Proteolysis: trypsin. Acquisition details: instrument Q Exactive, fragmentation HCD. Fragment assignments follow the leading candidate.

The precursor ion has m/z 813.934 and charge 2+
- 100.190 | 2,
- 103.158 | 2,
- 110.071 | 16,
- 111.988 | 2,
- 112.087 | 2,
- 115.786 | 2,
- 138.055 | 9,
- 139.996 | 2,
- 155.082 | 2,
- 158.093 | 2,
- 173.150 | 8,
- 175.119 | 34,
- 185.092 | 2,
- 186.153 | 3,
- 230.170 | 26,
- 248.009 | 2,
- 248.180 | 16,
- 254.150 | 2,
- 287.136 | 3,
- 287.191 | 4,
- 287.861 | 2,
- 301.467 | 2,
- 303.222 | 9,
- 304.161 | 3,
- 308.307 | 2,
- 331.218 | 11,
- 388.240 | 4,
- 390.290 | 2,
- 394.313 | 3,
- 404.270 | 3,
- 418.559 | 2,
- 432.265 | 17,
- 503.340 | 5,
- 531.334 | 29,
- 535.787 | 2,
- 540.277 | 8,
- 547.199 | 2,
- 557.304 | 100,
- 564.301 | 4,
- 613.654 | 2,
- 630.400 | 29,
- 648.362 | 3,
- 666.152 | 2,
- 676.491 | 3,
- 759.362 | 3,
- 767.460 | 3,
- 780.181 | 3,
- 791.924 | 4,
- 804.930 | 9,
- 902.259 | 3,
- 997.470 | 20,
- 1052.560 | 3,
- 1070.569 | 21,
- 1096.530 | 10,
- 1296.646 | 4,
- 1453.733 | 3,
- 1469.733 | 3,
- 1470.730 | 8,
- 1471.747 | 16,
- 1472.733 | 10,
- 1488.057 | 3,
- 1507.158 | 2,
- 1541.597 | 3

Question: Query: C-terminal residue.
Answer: Residue: arginine (R).

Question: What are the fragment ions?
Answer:
- 175.119: y1+ +R
- 304.161: y2+ +E
- 557.304: y5+ +GPV
- 759.362: y7+ +SD
- 997.470: y9+ +HT
- 1096.530: y10+ +V
- 1296.646: y12+ +TV
- 331.218: b1+ +(+229.16)-T
- 432.265: b2+ +T
- 531.334: b3+ +V
- 630.400: b4+ +V
- 767.460: b5+ +H
- 1070.569: b8+ +TSD
- 535.787: b8++
- 564.301: b9++ +G
- 158.093: y1-NH3+
- 287.136: y2-NH3+
- 540.277: y5-NH3+
- 1052.560: b8-H2O+
- 303.222: a1+
- 404.270: a2+
- 503.340: a3+
- 804.930: p-H2O++
- 155.082: internal GP
- 254.150: internal GPV
- 110.071: imm(H)
- 112.087: imm(R-NH3)
- 230.170: cleaved tag

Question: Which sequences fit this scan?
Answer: {"(+229.16)-TTVVHTSDGPVER": "99%"}

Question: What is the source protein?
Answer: C2H2-type domain-containing protein (A0A669DYA7), residues 620 to 632; the same sequence is also encoded elsewhere (other genes: 2).